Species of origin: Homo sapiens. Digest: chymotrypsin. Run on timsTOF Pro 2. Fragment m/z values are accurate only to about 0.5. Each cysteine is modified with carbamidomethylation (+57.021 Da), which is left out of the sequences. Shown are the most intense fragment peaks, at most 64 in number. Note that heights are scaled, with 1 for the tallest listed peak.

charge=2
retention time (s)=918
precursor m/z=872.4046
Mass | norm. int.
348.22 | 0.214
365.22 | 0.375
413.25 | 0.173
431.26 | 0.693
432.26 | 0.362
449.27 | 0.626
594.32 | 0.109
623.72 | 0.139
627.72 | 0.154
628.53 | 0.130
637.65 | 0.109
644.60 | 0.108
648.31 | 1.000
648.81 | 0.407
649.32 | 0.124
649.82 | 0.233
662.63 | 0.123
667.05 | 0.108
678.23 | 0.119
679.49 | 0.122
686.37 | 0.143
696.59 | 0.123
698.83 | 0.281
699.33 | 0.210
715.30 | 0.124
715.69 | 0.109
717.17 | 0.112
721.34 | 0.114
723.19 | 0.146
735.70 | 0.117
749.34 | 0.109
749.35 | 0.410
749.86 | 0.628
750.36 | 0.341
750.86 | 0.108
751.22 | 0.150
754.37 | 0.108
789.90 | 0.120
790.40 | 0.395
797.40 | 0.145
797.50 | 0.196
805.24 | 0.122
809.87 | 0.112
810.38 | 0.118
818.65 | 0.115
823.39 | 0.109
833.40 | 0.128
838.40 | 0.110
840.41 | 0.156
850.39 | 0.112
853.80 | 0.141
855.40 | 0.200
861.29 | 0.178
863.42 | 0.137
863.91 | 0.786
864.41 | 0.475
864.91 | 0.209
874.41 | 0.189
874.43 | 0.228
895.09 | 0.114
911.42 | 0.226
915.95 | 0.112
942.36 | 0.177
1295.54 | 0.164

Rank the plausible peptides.
FVTTPGTETSETQKAM[Oxidation] (almost certain)

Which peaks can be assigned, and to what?
365.22: y3; 594.32: y5; 723.19: y6; 810.38: y7; 911.42: y8; 1295.54: y12; 648.31: y12(2+); 698.83: y13(2+); 749.35: y14(2+); 348.22: b3; 449.27: b4; 833.40: b8; 431.26: b4-H2O; 686.37: b7-H2O; 863.42: precursor-H2O(2+)

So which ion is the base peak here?
At m/z 648.31: y12(2+), corresponding to the last 12 residues (PGTETSETQKAM), charge 2+.

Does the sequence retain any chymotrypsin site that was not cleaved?
Cleavage did not occur after F1; the total is 1.